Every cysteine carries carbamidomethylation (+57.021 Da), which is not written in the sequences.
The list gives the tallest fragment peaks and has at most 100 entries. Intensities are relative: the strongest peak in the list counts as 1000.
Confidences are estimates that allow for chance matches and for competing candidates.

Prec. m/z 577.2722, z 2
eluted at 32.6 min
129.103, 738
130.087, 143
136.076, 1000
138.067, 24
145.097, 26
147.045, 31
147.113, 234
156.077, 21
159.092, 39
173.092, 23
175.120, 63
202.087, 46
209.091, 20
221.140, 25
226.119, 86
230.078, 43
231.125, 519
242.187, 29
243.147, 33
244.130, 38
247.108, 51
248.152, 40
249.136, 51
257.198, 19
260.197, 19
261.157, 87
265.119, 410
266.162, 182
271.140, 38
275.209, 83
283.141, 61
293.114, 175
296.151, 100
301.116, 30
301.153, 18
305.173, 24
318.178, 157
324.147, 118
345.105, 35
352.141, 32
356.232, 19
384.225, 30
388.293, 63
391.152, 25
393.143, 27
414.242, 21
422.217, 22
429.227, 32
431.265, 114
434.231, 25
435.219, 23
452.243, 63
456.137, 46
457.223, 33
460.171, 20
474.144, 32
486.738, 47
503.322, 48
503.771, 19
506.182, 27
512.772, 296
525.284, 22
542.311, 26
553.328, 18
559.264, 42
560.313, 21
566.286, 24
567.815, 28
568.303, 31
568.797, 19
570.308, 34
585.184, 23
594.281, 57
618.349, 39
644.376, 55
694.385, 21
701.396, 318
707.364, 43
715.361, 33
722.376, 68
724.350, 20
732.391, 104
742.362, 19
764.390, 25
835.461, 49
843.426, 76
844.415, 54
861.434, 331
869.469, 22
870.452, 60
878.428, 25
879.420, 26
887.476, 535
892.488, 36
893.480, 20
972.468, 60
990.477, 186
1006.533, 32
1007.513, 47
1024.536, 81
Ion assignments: 129.103 [y1-H2O+], 130.087 [y1-NH3+], 136.076 [immonium Y], 147.113 [y1+], 257.198 [y2-H2O+], 265.119 [a2+], 275.209 [y2+], 293.114 [b2+], 345.105 [internal NDD], 388.293 [y3+], 422.217 [y7-H2O++], 474.144 [internal ENDD], 486.738 [y8-H2O++], 503.322 [y4+], 618.349 [y5+], 715.361 [y6-NH3+], 732.391 [y6+], 843.426 [y7-H2O+], 844.415 [y7-NH3+], 861.434 [y7+], 972.468 [y8-H2O+], 990.477 [y8+]
Candidate: YEENDDLKK
Chance of being right: 99%
Calculated monoisotopic mass: 1152.5299 Da | Matched intensity: 45%

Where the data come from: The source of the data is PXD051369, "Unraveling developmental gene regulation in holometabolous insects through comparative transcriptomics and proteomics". The sample originates from Bombyx mori. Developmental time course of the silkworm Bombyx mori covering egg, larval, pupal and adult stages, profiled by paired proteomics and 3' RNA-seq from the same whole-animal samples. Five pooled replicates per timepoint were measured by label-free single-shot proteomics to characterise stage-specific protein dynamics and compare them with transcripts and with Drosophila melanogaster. Sample details: material: whole animal; time: pupa, day 3 post-pupation; stage: pupa. Protease: trypsin. Data were collected with HCD fragmentation on Orbitrap Exploris 480.